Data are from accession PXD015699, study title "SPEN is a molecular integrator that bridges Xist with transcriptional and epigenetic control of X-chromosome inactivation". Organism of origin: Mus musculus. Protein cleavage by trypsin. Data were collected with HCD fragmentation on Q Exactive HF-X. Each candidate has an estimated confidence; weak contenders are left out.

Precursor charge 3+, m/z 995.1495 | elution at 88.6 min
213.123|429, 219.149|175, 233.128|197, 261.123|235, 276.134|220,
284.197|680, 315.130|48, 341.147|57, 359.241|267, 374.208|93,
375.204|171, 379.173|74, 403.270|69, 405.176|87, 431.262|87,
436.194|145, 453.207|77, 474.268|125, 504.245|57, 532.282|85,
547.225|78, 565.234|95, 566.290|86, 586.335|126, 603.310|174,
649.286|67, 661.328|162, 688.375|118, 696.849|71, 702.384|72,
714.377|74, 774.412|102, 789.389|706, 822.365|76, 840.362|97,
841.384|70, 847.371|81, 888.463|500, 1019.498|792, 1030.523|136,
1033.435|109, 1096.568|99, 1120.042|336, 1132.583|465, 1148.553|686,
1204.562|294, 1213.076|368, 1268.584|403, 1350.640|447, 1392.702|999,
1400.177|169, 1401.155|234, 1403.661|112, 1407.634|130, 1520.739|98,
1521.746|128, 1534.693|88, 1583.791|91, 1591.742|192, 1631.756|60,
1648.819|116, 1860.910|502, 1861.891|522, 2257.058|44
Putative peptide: AIVFQEGPGSHPDQQPYIMVWEDLAR (prob. 99%)
Modifications: none
Molecular formula: C135H199N35O40S
Mass error: -2.3 ppm
Cleavages seen: 17 of 25
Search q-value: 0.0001
Protein: LOC72520 protein (LOC72520, Q811J2)
Position in protein: 115-140
Assigned peaks:
213.123|429 = ?, 219.149|175 = ?, 233.128|197 = int. PY-CO, 261.123|235 = int. PY, 276.134|220 = int. FQ,
284.197|680 = b3, 315.130|48 = int. QEG, 341.147|57 = int. PDQ, 359.241|267 = y3, 374.208|93 = int. PYI,
375.204|171 = int. VFQ, 379.173|74 = int. PGSH, 403.270|69 = a4, 405.176|87 = int. FQE, 431.262|87 = b4,
436.194|145 = ?, 453.207|77 = ?, 474.268|125 = y4, 504.245|57 = int. VFQE, 532.282|85 = ?,
547.225|78 = ?, 565.234|95 = ?, 566.290|86 = ?, 586.335|126 = ?, 603.310|174 = y5,
649.286|67 = ?, 661.328|162 = ?, 688.375|118 = b6, 696.849|71 = y11++, 702.384|72 = ?,
714.377|74 = ?, 774.412|102 = ?, 789.389|706 = y6, 822.365|76 = ?, 840.362|97 = ?,
841.384|70 = ?, 847.371|81 = ?, 888.463|500 = y7, 1019.498|792 = y8, 1030.523|136 = ?,
1033.435|109 = ?, 1096.568|99 = ?, 1120.042|336 = y19++, 1132.583|465 = y9, 1148.553|686 = y20++,
1204.562|294 = y21-NH3++, 1213.076|368 = y21++, 1268.584|403 = y22-NH3++, 1350.640|447 = y23++, 1392.702|999 = y11,
1400.177|169 = y24++, 1401.155|234 = ?, 1403.661|112 = ?, 1407.634|130 = ?, 1520.739|98 = y12,
1521.746|128 = y12 M+1, 1534.693|88 = ?, 1583.791|91 = ?, 1591.742|192 = b15, 1631.756|60 = y13-NH3,
1648.819|116 = y13, 1860.910|502 = y15, 1861.891|522 = ?, 2257.058|44 = ?